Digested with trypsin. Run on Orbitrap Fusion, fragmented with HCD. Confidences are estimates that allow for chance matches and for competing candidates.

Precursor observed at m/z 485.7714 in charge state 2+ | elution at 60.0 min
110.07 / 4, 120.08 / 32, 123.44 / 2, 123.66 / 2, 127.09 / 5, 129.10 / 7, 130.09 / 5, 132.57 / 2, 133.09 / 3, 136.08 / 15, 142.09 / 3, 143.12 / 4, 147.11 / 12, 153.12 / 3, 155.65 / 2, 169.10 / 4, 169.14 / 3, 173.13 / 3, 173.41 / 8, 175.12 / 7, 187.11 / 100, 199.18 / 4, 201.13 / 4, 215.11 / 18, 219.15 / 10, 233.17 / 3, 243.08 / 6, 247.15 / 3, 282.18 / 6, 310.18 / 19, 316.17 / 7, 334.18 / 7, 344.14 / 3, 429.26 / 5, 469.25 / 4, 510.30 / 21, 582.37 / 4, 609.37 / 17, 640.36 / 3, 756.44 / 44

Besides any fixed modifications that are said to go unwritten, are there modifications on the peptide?
Negative.

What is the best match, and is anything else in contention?
1. DVFVSLYK [secure, 99%]

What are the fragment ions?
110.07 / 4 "?", 120.08 / 32 "imm. F", 123.44 / 2 "?", 123.66 / 2 "?", 127.09 / 5 "?", 129.10 / 7 "y1-H2O", 130.09 / 5 "y1-NH3", 132.57 / 2 "?", 133.09 / 3 "?", 136.08 / 15 "imm. Y", 142.09 / 3 "?", 143.12 / 4 "?", 147.11 / 12 "y1", 153.12 / 3 "?", 155.65 / 2 "?", 169.10 / 4 "?", 169.14 / 3 "?", 173.13 / 3 "internal SL-CO", 173.41 / 8 "?", 175.12 / 7 "?", 187.11 / 100 "a2", 199.18 / 4 "?", 201.13 / 4 "internal SL", 215.11 / 18 "b2", 219.15 / 10 "internal VF-CO", 233.17 / 3 "?", 243.08 / 6 "?", 247.15 / 3 "internal VF", 282.18 / 6 "?", 310.18 / 19 "y2", 316.17 / 7 "?", 334.18 / 7 "a3", 344.14 / 3 "?", 429.26 / 5 "?", 469.25 / 4 "?", 510.30 / 21 "y4", 582.37 / 4 "?", 609.37 / 17 "y5", 640.36 / 3 "?", 756.44 / 44 "y6"

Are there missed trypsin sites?
There are none.